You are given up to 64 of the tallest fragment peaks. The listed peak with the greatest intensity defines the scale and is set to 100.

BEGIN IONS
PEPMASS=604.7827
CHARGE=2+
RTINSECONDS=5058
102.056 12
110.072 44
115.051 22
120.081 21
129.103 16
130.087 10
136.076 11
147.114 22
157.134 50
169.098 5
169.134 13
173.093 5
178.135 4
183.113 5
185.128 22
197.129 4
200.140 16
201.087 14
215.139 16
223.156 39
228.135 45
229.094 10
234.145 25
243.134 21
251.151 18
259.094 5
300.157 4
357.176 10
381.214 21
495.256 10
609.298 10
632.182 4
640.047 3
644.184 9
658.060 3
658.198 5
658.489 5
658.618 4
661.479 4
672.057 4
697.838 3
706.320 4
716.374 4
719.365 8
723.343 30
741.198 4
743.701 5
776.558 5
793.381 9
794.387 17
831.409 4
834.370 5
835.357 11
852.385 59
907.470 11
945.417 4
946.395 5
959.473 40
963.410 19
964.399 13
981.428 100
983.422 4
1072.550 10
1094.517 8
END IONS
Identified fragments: imm. E = 102.056, b1 = 115.051, imm. F = 120.081, y1-H2O = 129.103, y1-NH3 = 130.087, y1 = 147.114, a2 = 200.140, internal IE-CO = 215.139, b2 = 228.135, internal NN = 229.094, y2 = 234.145, internal IE = 243.134, internal EE = 259.094, b3 = 357.176, y3 = 381.214, y4 = 495.256, y5 = 609.298, y6-NH3 = 706.320, y6 = 723.343, y7-H2O = 834.370, y7-NH3 = 835.357, y7 = 852.385, y8-H2O = 963.410, y8-NH3 = 964.399, y8 = 981.428, y9 = 1094.517
Peptide call: [Carbamyl]-AIEENNNFSK - likely, 80%; else [Carbamyl]-ALEENNNFSK - long shot, 20%
I/L variants: identical fragment masses.
Precursor neutral mass: 1207.551 Da

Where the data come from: Organism: Homo sapiens. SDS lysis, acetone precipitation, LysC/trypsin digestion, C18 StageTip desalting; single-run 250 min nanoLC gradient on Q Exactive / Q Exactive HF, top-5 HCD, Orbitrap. Sample conditions: material: cell line; strain: TOV112D. Cleaved with trypsin. Fragment ions were generated by HCD.